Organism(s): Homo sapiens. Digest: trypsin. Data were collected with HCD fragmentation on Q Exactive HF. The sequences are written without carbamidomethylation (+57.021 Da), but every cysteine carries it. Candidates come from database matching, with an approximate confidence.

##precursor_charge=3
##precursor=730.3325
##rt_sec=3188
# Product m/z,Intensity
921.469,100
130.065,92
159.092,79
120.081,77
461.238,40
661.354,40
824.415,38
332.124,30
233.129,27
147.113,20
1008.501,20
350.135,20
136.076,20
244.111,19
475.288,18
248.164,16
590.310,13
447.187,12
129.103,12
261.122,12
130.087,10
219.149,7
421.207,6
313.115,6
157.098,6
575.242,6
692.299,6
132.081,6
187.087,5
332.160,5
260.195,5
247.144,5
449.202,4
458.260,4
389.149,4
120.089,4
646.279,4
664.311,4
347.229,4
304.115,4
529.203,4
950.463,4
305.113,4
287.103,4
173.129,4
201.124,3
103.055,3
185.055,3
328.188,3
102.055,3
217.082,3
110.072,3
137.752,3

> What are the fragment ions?
y(1) = 147.113; y(2) = 260.195; y(3) = 347.229; y(4) = 475.288; y(5) = 590.310; y(6) = 661.354; y(7) = 824.415; y(8) = 921.469; y(8)++ = 461.238; y(9) = 1008.501; b(3) = 350.135; b(4) = 449.202; b(6) = 692.299; y(1)-H2O = 129.103; y(1)-NH3 = 130.087; y(4)-NH3 = 458.260; b(2)-H2O = 185.055; b(3)-H2O = 332.124; a(4) = 421.207; a(6) = 664.311; VG internal = 157.098; SI-CO internal = 173.129; SI internal = 201.124; TD internal = 217.082; FV-CO internal = 219.149; PY-CO internal = 233.129; FV internal = 247.144; PY internal = 261.122; STD internal = 304.115; PYA internal = 332.160; PYAD internal = 447.187; imm. F = 120.081; imm. Y = 136.076; imm. W = 159.092

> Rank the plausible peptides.
N[+0.9840]SFVGWSTDWSPYADQSIK
Match confidence: 98%
Competing matches: -

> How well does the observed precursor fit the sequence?
Theoretical m/z 730.3322; mass error +0.3 ppm.

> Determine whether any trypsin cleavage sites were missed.
No missed cleavages.